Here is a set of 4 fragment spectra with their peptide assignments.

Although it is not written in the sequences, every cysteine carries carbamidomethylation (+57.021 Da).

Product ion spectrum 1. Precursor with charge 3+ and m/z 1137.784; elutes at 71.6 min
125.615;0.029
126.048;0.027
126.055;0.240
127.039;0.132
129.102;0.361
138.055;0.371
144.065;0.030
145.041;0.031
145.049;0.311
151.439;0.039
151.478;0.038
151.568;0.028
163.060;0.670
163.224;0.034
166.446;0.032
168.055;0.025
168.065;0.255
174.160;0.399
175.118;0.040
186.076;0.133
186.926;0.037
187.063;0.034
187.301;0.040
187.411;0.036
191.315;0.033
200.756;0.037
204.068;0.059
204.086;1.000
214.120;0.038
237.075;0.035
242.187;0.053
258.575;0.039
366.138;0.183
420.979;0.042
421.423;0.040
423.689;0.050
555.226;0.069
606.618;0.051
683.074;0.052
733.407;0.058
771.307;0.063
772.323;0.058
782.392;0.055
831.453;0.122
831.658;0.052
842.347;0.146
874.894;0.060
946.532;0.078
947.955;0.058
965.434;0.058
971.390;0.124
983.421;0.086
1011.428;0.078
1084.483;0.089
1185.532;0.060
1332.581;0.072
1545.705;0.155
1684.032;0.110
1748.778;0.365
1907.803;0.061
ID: VN[+1864.6342]FTLEASEGCYR isolated at M+1 [90%]
PTMs: an N-glycan of composition HexNAc2Hex9 on N2 | Observed mass: 3410.330 Da (M+1 peak)
Annotated peaks:
125.615;0.029 unknown
126.048;0.027 unknown
126.055;0.240 unknown
127.039;0.132 unknown
129.102;0.361 unknown
138.055;0.371 HexNAc fragment
144.065;0.030 HexNAc fragment
145.041;0.031 unknown
145.049;0.311 unknown
151.439;0.039 unknown
151.478;0.038 unknown
151.568;0.028 unknown
163.060;0.670 unknown
163.224;0.034 unknown
166.446;0.032 unknown
168.055;0.025 unknown
168.065;0.255 HexNAc-2H2O
174.160;0.399 unknown
175.118;0.040 y1
186.076;0.133 HexNAc-H2O
186.926;0.037 unknown
187.063;0.034 unknown
187.301;0.040 unknown
187.411;0.036 unknown
191.315;0.033 unknown
200.756;0.037 unknown
204.068;0.059 unknown
204.086;1.000 HexNAc
214.120;0.038 b2
237.075;0.035 unknown
242.187;0.053 unknown
258.575;0.039 unknown
366.138;0.183 HexHexNAc
420.979;0.042 unknown
421.423;0.040 unknown
423.689;0.050 unknown
555.226;0.069 y4
606.618;0.051 unknown
683.074;0.052 unknown
733.407;0.058 unknown
771.307;0.063 y6
772.323;0.058 unknown
782.392;0.055 unknown
831.453;0.122 unknown
831.658;0.052 unknown
842.347;0.146 y7
874.894;0.060 Y1++
946.532;0.078 unknown
947.955;0.058 unknown
965.434;0.058 unknown
971.390;0.124 y8
983.421;0.086 unknown
1011.428;0.078 unknown
1084.483;0.089 y9
1185.532;0.060 y10
1332.581;0.072 y11
1545.705;0.155 Y0
1684.032;0.110 unknown
1748.778;0.365 Y1
1907.803;0.061 unknown

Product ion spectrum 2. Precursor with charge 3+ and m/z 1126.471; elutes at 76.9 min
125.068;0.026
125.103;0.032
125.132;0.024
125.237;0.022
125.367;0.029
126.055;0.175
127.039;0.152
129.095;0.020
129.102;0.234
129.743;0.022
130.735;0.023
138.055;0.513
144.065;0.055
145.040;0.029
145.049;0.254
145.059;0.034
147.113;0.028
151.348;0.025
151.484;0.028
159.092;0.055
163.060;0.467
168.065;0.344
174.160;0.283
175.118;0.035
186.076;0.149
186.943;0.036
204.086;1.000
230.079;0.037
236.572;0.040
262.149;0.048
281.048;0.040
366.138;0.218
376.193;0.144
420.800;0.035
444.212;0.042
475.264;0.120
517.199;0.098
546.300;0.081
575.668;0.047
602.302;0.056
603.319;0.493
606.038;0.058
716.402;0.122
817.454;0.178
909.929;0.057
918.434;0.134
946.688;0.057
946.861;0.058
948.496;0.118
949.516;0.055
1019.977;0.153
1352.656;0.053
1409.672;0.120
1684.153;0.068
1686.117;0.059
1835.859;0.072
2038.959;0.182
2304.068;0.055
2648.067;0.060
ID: WTNDLGSN[+1540.5285]MTIGAVNSR isolated at M+1 [90%]
PTMs: an N-glycan of composition HexNAc2Hex7 on N8 | Observed mass: 3376.391 Da (M+1 peak)
Annotated peaks:
125.068;0.026 unknown
125.103;0.032 unknown
125.132;0.024 unknown
125.237;0.022 unknown
125.367;0.029 unknown
126.055;0.175 unknown
127.039;0.152 unknown
129.095;0.020 unknown
129.102;0.234 unknown
129.743;0.022 unknown
130.735;0.023 unknown
138.055;0.513 HexNAc fragment
144.065;0.055 HexNAc fragment
145.040;0.029 unknown
145.049;0.254 unknown
145.059;0.034 int(GS)
147.113;0.028 unknown
151.348;0.025 unknown
151.484;0.028 unknown
159.092;0.055 immonium W
163.060;0.467 unknown
168.065;0.344 HexNAc-2H2O
174.160;0.283 unknown
175.118;0.035 y1
186.076;0.149 HexNAc-H2O
186.943;0.036 unknown
204.086;1.000 HexNAc
230.079;0.037 int(ND)
236.572;0.040 unknown
262.149;0.048 y2
281.048;0.040 unknown
366.138;0.218 HexHexNAc
376.193;0.144 y3
420.800;0.035 unknown
444.212;0.042 unknown
475.264;0.120 y4
517.199;0.098 b4
546.300;0.081 y5
575.668;0.047 unknown
602.302;0.056 unknown
603.319;0.493 y6
606.038;0.058 unknown
716.402;0.122 y7
817.454;0.178 y8
909.929;0.057 unknown
918.434;0.134 Y0++
946.688;0.057 unknown
946.861;0.058 unknown
948.496;0.118 y9
949.516;0.055 unknown
1019.977;0.153 Y1++
1352.656;0.053 unknown
1409.672;0.120 unknown
1684.153;0.068 unknown
1686.117;0.059 unknown
1835.859;0.072 Y0
2038.959;0.182 Y1
2304.068;0.055 unknown
2648.067;0.060 unknown

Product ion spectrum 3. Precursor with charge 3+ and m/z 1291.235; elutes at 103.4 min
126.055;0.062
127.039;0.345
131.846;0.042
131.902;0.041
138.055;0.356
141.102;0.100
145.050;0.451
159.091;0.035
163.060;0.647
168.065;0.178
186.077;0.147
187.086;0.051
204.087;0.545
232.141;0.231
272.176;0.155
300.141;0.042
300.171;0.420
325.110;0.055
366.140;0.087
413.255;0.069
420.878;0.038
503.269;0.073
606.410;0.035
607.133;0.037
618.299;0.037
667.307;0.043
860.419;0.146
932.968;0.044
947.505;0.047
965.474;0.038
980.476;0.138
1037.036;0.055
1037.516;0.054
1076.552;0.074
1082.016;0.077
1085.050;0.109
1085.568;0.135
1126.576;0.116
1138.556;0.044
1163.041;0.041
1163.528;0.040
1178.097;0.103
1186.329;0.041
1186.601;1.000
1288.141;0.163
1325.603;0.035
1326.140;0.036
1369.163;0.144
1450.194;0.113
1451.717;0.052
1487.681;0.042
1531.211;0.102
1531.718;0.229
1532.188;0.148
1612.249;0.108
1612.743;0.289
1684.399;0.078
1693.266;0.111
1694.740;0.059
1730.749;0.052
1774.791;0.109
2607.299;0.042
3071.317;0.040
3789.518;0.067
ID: LWLPVN[+1702.5813]LTWADLEDRDGR [90%]
PTMs: an N-glycan of composition HexNAc2Hex8 on N6 | Observed mass: 3870.683 Da
Annotated peaks:
126.055;0.062 unknown
127.039;0.345 unknown
131.846;0.042 unknown
131.902;0.041 unknown
138.055;0.356 HexNAc fragment
141.102;0.100 unknown
145.050;0.451 unknown
159.091;0.035 immonium W
163.060;0.647 unknown
168.065;0.178 HexNAc-2H2O
186.077;0.147 HexNAc-H2O
187.086;0.051 unknown
204.087;0.545 HexNAc
232.141;0.231 y2
272.176;0.155 a2
300.141;0.042 unknown
300.171;0.420 b2
325.110;0.055 unknown
366.140;0.087 HexHexNAc
413.255;0.069 b3
420.878;0.038 unknown
503.269;0.073 y4
606.410;0.035 unknown
607.133;0.037 unknown
618.299;0.037 y5
667.307;0.043 y11++
860.419;0.146 y7
932.968;0.044 unknown
947.505;0.047 unknown
965.474;0.038 unknown
980.476;0.138 unknown
1037.036;0.055 unknown
1037.516;0.054 unknown
1076.552;0.074 unknown
1082.016;0.077 unknown
1085.050;0.109 Y0++
1085.568;0.135 unknown
1126.576;0.116 unknown
1138.556;0.044 unknown
1163.041;0.041 unknown
1163.528;0.040 unknown
1178.097;0.103 unknown
1186.329;0.041 unknown
1186.601;1.000 Y1++
1288.141;0.163 Y2++
1325.603;0.035 unknown
1326.140;0.036 unknown
1369.163;0.144 Y3++
1450.194;0.113 Y4++
1451.717;0.052 unknown
1487.681;0.042 unknown
1531.211;0.102 Y5++
1531.718;0.229 Y5++ M+1
1532.188;0.148 unknown
1612.249;0.108 unknown
1612.743;0.289 unknown
1684.399;0.078 unknown
1693.266;0.111 unknown
1694.740;0.059 unknown
1730.749;0.052 unknown
1774.791;0.109 unknown
2607.299;0.042 unknown
3071.317;0.040 unknown
3789.518;0.067 unknown

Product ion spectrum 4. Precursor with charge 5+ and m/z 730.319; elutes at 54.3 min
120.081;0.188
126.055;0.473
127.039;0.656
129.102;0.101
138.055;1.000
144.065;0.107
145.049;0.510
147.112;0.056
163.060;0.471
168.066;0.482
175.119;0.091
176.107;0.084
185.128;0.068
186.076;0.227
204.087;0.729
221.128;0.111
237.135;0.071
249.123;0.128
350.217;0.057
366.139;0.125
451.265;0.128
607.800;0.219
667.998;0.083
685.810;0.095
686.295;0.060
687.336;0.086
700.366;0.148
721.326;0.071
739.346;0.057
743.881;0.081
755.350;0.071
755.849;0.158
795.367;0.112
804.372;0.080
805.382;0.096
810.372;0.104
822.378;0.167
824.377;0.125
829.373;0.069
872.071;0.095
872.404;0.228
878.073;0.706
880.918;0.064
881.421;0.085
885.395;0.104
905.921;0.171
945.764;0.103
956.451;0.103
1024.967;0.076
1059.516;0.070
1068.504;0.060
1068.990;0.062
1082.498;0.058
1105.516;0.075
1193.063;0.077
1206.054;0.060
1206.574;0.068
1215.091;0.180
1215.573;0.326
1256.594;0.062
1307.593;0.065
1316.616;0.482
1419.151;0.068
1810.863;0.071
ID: FTFTSHTPGEHQICLHSN[+1216.4229]STK isolated at M+2 [90%]
PTMs: an N-glycan of composition HexNAc2Hex5 on N18 | Observed mass: 3646.559 Da (M+2 peak)
Annotated peaks:
120.081;0.188 immonium F
126.055;0.473 unknown
127.039;0.656 unknown
129.102;0.101 y1-H2O
138.055;1.000 HexNAc fragment
144.065;0.107 HexNAc fragment
145.049;0.510 unknown
147.112;0.056 y1
163.060;0.471 unknown
168.066;0.482 HexNAc-2H2O
175.119;0.091 unknown
176.107;0.084 unknown
185.128;0.068 unknown
186.076;0.227 HexNAc-H2O
204.087;0.729 HexNAc
221.128;0.111 a2
237.135;0.071 unknown
249.123;0.128 b2
350.217;0.057 unknown
366.139;0.125 HexHexNAc
451.265;0.128 unknown
607.800;0.219 unknown
667.998;0.083 unknown
685.810;0.095 b12++
686.295;0.060 unknown
687.336;0.086 unknown
700.366;0.148 unknown
721.326;0.071 b6
739.346;0.057 unknown
743.881;0.081 unknown
755.350;0.071 unknown
755.849;0.158 y13++
795.367;0.112 y14-H2O++
804.372;0.080 y14++
805.382;0.096 unknown
810.372;0.104 Y0+++
822.378;0.167 b7
824.377;0.125 unknown
829.373;0.069 unknown
872.071;0.095 unknown
872.404;0.228 unknown
878.073;0.706 Y1+++
880.918;0.064 unknown
881.421;0.085 unknown
885.395;0.104 unknown
905.921;0.171 unknown
945.764;0.103 Y2+++
956.451;0.103 unknown
1024.967;0.076 unknown
1059.516;0.070 y9
1068.504;0.060 unknown
1068.990;0.062 unknown
1082.498;0.058 b19-H2O++
1105.516;0.075 b10
1193.063;0.077 unknown
1206.054;0.060 unknown
1206.574;0.068 unknown
1215.091;0.180 Y0++
1215.573;0.326 unknown
1256.594;0.062 unknown
1307.593;0.065 y11-NH3
1316.616;0.482 Y1++
1419.151;0.068 unknown
1810.863;0.071 unknown

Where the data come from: Origin (species): Homo sapiens. Enzymatic digestion was performed using trypsin. MS instrument: Q Exactive | fragmentation: HCD.